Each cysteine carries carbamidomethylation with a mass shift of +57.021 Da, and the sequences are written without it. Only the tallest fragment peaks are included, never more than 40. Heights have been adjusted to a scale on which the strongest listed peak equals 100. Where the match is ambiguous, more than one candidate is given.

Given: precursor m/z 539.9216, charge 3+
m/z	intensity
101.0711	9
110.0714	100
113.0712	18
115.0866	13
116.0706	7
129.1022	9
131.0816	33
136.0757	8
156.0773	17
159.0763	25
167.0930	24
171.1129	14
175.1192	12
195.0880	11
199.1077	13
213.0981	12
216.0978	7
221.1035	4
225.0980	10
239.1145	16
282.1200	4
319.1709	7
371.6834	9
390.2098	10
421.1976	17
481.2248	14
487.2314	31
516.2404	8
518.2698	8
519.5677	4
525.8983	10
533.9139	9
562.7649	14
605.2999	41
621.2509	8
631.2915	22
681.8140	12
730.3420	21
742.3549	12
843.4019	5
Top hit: ASPTHSGHTHSQAGSR
P(correct): 0.99
Other candidates: nothing close
Mods: none | Chemical formula: C64H100N26O24 | Monoisotopic mass: 1616.7404 Da | Error: +1.6 ppm | Backbone bonds with an ion: 12 of 15 | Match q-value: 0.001 | Protein: Filaggrin-2 (FLG2, Q5D862) | Species: Homo sapiens | Neutral mass: 1616.743 Da | Cleavage: one end was not made by the enzyme | Residues the ladder does not order: S6-H8, G14-S15
Ion assignments: 101.0711: imm. Q, 110.0714: imm. H, 131.0816: a2, 159.0763: b2, 167.0930: int. GH-CO, 171.1129: int. PT-CO, 175.1192: y1, 195.0880: int. GH, 199.1077: int. PT, 216.0978: int. SQ, 221.1035: int. TH-H2O, 225.0980: int. HS, 239.1145: int. TH, 282.1200: int. HSG, 319.1709: y3, 371.6834: y7²⁺, 390.2098: y4, 487.2314: y14³⁺, 516.2404: y15³⁺, 518.2698: y5, 533.9139: parent-H2O³⁺, 562.7649: y11²⁺, 605.2999: y6, 631.2915: y12²⁺, 681.8140: y13²⁺, 730.3420: y14²⁺, 742.3549: y7, 843.4019: y8

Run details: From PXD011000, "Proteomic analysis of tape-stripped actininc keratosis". The analysed material came from Homo sapiens. The study evaluates tape stripping of the stratum corneum as a non-invasive way to profile the skin proteome in actinic keratosis. Tape strips from lesional and normal skin of five patients were analysed by label-free LC-MS/MS, each in two technical replicate injections. Conditions of this sample: material: skin stratum corneum (tape strip); clinical group: normal skin. enzyme=trypsin. Mass spectrometer Q Exactive, fragmentation HCD.